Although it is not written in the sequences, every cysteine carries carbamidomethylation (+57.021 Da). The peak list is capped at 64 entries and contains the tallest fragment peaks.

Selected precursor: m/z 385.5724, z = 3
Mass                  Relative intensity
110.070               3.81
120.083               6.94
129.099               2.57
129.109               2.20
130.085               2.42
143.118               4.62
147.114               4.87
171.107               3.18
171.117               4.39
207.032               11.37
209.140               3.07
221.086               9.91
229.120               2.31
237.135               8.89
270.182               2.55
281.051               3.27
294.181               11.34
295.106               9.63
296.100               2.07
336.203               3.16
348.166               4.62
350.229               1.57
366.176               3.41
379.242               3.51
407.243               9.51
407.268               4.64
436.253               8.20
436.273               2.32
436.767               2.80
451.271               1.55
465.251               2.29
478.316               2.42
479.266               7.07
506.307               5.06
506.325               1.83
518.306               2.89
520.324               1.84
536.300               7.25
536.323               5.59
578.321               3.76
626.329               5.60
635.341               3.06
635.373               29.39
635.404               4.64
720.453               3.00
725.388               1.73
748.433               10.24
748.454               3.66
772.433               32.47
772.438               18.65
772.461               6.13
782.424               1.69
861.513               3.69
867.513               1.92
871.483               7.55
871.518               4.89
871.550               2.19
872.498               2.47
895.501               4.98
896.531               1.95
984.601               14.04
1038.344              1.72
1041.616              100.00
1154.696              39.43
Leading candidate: LGLVHVELFK
ID confidence: high, 99%
PTMs: none
Elemental formula: C56H91N13O13
Precursor error: +8.2 ppm
Cleavages seen: 9 of 9
Order taken from the database: none
Annotation:
y1: 147.11
y2: 294.18
y3: 407.27
y4: 536.30
y5: 635.37
y6: 772.44
y7: 871.52
y7^2: 436.25
y8: 984.60
y9: 1041.62
b5: 520.32
b7: 748.43
b8: 861.51
y1-17: 130.09
y4-18: 518.31
a2: 143.12
precursor: 1154.70
internal VH-28: 209.14
internal VE: 229.12
internal VH: 237.14
internal GLV: 270.18
internal VHV: 336.20
internal HVE-18: 348.17
internal HVE: 366.18
internal GLVH: 407.24
imm H: 110.07
imm F: 120.08

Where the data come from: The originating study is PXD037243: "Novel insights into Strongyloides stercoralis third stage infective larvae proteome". Organism of origin: Strongyloides stercoralis. Conditions of this sample: material: infective third-stage larvae (iL3); time: 3 days agar plate culture; extract: RapiGest SF in TEAB lysate, tryptic digest. Digested with trypsin. Acquisition instrument: TripleTOF 5600.